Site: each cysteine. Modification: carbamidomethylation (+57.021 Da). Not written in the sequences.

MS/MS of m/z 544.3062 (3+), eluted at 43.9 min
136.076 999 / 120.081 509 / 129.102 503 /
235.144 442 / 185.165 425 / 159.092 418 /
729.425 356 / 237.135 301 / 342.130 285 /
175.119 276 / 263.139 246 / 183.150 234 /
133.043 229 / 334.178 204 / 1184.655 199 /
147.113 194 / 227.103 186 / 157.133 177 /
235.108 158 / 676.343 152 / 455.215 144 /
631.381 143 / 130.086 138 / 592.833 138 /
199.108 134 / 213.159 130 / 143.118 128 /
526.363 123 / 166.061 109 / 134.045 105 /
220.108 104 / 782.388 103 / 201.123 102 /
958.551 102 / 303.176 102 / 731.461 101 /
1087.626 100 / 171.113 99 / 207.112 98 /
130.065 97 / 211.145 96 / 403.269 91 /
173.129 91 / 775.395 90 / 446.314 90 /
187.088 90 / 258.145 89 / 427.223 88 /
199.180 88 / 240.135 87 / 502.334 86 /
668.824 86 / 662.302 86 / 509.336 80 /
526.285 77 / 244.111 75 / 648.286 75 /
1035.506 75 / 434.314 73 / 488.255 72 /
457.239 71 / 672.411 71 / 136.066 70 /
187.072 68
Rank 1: VYALPEDIVEVKQK
ID confidence: confident
Molecular formula: C75H123N17O23 | Theoretical neutral mass: 1629.8978 Da | Bonds covered: 8 of 13 | Organism: Elysia crispata | Precursor neutral mass: 1629.897 Da
Peak labels:
147.113	y1 +K
403.269	y3 +KQ
502.334	y4 +V
631.381	y5 +E
958.551	y8 +DIV
1184.655	y10 +PE
592.833	y10 2+
263.139	b2 +VY
334.178	b3 +A
129.102	y1-H2O
130.086	y1-NH3
258.145	y2-NH3
235.144	a2
342.130	internal PED
455.215	internal LPED
136.076	Y immonium

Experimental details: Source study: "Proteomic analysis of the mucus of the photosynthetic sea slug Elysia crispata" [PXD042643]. Sample source (organism): Elysia crispata. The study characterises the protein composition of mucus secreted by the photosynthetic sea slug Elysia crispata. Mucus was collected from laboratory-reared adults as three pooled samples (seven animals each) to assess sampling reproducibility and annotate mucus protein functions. Mucus extracted in Tris/urea/SDS buffer, reduced, alkylated, acetone-precipitated; SDS-PAGE, in-gel trypsin digestion; nanoLC (EASY-Spray C18, 120 min gradient) on Q Exactive Orbitrap MS/MS. Sample conditions: material: mucus; time: adult. The protein sample was treated with trypsin for digestion. Spectra were acquired by HCD fragmentation; the instrument was Q Exactive.